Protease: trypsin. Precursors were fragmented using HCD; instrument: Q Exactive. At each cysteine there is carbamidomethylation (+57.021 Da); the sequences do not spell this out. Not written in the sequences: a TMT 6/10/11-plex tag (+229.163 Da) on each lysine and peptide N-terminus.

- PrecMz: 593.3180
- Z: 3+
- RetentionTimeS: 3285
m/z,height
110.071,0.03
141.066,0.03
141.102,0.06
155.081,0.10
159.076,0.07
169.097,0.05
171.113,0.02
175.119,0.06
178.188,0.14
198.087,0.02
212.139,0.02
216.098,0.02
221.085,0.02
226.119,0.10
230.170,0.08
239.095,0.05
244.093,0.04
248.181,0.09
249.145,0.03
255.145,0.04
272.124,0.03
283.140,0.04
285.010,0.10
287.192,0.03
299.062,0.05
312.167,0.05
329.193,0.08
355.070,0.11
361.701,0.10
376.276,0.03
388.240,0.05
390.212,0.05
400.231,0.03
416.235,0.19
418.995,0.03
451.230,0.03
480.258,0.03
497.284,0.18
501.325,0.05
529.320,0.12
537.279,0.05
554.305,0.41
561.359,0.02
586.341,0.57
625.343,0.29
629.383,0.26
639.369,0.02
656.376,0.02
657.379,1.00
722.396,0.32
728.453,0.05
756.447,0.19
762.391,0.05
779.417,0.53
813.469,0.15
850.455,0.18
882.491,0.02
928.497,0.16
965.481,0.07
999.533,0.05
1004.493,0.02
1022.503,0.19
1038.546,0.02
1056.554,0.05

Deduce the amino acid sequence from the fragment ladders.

The precursor is at m/z 593.3180, its charge is 3+, and its neutral mass is 1776.932 Da.

y ions: C-terminus first, starting mass water plus a proton (19.018):
y1 175.119: +156.101 = R
y3 329.193: +154.074 = a gap consistent with G + P
y4 400.231: +71.038 = A
y5 497.284: +97.053 = P
y6 554.305: +57.021 = G
y7 625.343: +71.038 = A
y8 722.396: +97.053 = P
y9 779.417: +57.021 = G
y10 850.455: +71.038 = A
y11 965.481: +115.026 = a mass that would fit D
y12 1022.503: +57.022 = G
Final y -> MH+: 755.44 = a gap, left open

b fragments, read from the N-terminus, starting with one proton (1.007):
b1 287.192: +286.185 = G with the terminal +229.16
b2 416.235: +129.043 = E
b3 529.320: +113.085 = L/I
b4 586.341: +57.021 = G
b5 657.379: +71.038 = A
b6 756.447: +99.068 = V
b7 813.469: +57.022 = G
b8 928.497: +115.028 = a mass that would fit D
b9 999.533: +71.036 = A
b10 1056.554: +57.021 = G

These singly charged ions give only part of the sequence: GELGAVG[gap 115.028]AGPAGPA[gap 154.074]R. L is written for L/I.

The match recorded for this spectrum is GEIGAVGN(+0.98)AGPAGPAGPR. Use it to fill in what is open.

115.028: N(+0.98), 115.027 by calculation
154.074: GP, 154.074 by calculation
Its calculated mass is 1776.932 Da, and the precursor gives 1776.932.

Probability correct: 99%
Peaks accounted for: 141.102 [internal PA-CO]; 155.081 [internal GP]; 169.097 [internal PA]; 171.113 [internal IG]; 175.119 [y1]; 226.119 [internal AGP]; 230.170 [tag ion]; 244.093 [internal GN(+0.98)A]; 249.145 [y5^2]; 255.145 [y2-NH3]; 272.124 [internal VGN(+0.98)]; 283.140 [internal GPAG]; 287.192 [b1]; 312.167 [y3-NH3]; 329.193 [y3]; 361.701 [y8^2]; 388.240 [a2]; 390.212 [y9^2]; 400.231 [y4]; 416.235 [b2]; 451.230 [internal PAGPAG]; 480.258 [y5-NH3]; 497.284 [y5]; 501.325 [a3]; 529.320 [b3]; 537.279 [y6-NH3]; 554.305 [y6]; 586.341 [b4]; 625.343 [y7]; 629.383 [a5]; 639.369 [b5-H2O]; 657.379 [b5]; 722.396 [y8]; 728.453 [a6]; 756.447 [b6]; 762.391 [y9-NH3]; 779.417 [y9]; 813.469 [b7]; 850.455 [y10]; 928.497 [b8]; 965.481 [y11]; 999.533 [b9]; 1022.503 [y12]; 1038.546 [b10-H2O]; 1056.554 [b10]